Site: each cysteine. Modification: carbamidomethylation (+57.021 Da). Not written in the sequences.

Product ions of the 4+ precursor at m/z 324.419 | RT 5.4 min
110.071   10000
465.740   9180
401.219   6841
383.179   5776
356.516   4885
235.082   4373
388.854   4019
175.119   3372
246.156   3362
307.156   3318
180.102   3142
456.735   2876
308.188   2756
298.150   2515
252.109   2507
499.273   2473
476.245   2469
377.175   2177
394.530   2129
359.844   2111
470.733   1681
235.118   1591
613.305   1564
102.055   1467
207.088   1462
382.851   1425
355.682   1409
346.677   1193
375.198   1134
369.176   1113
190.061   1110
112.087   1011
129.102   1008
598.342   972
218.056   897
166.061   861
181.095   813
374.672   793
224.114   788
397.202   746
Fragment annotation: y1 +R (175.119); y2 +A (246.156); y5 2+ +VNR (308.188); y7 2+ +GE (401.219); y8 2+ +E (465.740); y9 3+ +H (356.516); y10 3+ +N (394.530); y4-NH3 (499.273); y5-NH3 (598.342); y8-H2O 2+ (456.735); int. NH-CO (224.114); int. NH (252.109); immonium E (102.055); immonium H (110.071); immonium R-NH3 (112.087)
Peptide call: INHEGEVNRAR
Posterior probability: 0.99
Theoretical neutral mass: 1293.6538 Da | Cleavages seen: 7 of 10 | Precursor neutral mass: 1293.647 Da

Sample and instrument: The sample was taken from Homo sapiens. Sample details: method: Q Exactive, LC-MS/MS. Protein digestion was performed with trypsin. Note that fragmentation was by HCD.